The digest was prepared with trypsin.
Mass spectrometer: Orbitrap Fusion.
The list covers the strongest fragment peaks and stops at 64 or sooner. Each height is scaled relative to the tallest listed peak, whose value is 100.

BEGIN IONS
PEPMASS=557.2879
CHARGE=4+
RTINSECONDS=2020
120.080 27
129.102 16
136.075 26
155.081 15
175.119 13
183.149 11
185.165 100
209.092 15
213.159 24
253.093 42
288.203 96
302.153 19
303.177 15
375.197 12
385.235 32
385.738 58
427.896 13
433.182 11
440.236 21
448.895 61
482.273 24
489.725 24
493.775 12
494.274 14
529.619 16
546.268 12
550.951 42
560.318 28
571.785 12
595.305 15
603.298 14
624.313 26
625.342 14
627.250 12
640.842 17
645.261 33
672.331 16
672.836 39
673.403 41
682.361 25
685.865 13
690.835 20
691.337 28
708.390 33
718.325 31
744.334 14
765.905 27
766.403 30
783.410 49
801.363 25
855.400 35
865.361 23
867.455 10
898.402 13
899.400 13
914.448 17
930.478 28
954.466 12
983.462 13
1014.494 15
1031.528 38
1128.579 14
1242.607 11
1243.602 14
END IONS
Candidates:
1. LVDAYHGTPLQTFTGHLNNK [fairly high, 90%]
Formula: C100H152N28O30; Precursor mass error: -0.2 ppm; Bonds covered: 8 of 19; Precursor neutral mass: 2225.122 Da; Residues the ladder does not order: L1-V2, D3-P9, L10-Q11, H16-L17, N18-K20
Fragment ions:
a2: 185.165
y7: 783.410
y9: 1031.528
y8: 930.478
F immonium: 120.080
Y immonium: 136.075
y6: 682.361
b2: 213.159
y1-H2O: 129.102
y9-NH3: 1014.494
y5: 625.342
y3: 375.197
y10-NH3++: 571.785
b9: 954.466
Another precursor seems to contribute: QPVPGVLLM(ox)DYHQR [z=3] - y1 175.119, y2 303.177, y3 440.236, y4 603.298, y5 718.325, y6 865.361